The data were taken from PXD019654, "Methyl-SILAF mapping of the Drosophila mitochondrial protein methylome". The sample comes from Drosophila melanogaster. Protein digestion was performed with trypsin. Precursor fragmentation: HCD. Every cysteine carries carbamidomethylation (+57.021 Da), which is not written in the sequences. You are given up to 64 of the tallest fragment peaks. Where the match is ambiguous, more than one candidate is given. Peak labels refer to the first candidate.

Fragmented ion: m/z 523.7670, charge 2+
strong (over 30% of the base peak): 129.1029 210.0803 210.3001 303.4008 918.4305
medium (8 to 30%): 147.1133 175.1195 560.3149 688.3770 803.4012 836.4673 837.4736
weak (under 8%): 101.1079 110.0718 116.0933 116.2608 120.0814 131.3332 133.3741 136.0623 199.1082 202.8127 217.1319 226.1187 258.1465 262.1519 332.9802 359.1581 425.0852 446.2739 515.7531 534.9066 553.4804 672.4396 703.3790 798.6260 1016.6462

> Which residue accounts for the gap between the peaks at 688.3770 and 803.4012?
gap=115.0242; residue=aspartate (D); residue mass=115.0269

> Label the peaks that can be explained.
y1 +R 175.1195; y2 +S 262.1519; y4 +AL 446.2739; y5 +N 560.3149; y6 +Q 688.3770; y7 +D 803.4012; y8 +D 918.4305; b3 +KDD 359.1581; b2-18 226.1187; a1 101.1079

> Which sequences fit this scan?
KDDQNALSR, 0.99

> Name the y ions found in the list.
y1, y2, y4, y5, y6, y7 and y8.

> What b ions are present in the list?
b3.